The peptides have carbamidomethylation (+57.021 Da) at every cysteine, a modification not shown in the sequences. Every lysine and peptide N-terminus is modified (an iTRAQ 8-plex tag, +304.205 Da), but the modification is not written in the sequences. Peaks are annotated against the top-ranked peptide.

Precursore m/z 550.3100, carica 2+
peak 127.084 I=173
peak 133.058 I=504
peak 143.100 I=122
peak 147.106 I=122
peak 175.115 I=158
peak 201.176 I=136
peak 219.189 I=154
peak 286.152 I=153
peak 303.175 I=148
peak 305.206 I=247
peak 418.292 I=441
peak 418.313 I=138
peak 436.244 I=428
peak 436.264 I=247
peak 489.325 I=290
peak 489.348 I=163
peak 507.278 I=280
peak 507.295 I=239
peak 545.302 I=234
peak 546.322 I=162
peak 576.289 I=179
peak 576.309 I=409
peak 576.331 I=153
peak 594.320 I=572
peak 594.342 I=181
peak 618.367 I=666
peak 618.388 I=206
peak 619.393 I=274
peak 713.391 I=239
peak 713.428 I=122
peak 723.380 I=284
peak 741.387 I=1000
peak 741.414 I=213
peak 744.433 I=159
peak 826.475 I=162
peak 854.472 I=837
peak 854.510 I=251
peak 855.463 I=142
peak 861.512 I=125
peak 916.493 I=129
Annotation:
y1 133.06
b2 507.30
b3 594.32
b4 741.39
b5 854.47
b3-H2O 576.31
b4-H2O 723.38
a4 713.39
a5 826.48
Peptide call: MASFLLN
Confidence in the match: fairly confident
Mods: only the fixed ones
Elemental formula: C43[13C]7H82N11[15N]O13S
Precursor error: +0.4 ppm
Share of listed intensity explained: 39%
Protein: 2-hydroxyisoflavanone dehydratase (DS421_19g674250, A0A6B9VER0)
Taxon: Arachis hypogaea
Neutral mass: 1098.605 Da
Order not fixed by the main ion series: M1-A2

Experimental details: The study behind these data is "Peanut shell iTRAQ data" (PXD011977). Material from Arachis hypogaea was analysed. Conditions of this sample: run type: fraction series; material: shell; extract: high-pH reversed-phase peptide fraction; itraq channels: mixed treatment conditions. Proteolysis was carried out with trypsin. Spectra from TripleTOF 5600.